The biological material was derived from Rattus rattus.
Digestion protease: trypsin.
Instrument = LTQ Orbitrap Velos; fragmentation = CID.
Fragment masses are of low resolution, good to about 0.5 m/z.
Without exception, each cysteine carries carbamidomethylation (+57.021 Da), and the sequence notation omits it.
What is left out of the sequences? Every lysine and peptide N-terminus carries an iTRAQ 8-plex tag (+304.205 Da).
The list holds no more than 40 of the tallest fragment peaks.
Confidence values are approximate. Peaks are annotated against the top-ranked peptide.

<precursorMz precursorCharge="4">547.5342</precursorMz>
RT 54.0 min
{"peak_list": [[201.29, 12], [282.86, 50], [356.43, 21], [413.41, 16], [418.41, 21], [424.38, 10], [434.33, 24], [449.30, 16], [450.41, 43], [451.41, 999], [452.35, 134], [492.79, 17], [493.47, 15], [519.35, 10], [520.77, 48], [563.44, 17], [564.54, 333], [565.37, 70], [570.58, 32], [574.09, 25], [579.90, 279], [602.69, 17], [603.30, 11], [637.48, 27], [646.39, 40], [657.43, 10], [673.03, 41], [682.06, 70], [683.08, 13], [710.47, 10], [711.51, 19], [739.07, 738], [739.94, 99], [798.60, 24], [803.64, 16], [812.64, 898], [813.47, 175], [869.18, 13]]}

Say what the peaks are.
y(1) +K at 451.41, y(2) +I at 564.54, y(2)++ at 282.86, y(3)++ +F at 356.43, b(8)++ at 646.39, b(9)++ +A at 682.06, b(10)++ +N at 739.07, b(11)++ +F at 812.64, b(8)-H2O++ at 637.48, b(9)-H2O++ at 673.03, y(1) M+1 at 452.35, y(2) M+1 at 565.37

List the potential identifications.
EEM[Oxidation]HLEDSANFIK
Assignment confidence: 0.99

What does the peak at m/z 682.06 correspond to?
mz=682.06; ion=b(9)++; description=the first 9 residues (EEMHLEDSA), charge 2+

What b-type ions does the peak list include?
b8, b9, b10 and b11.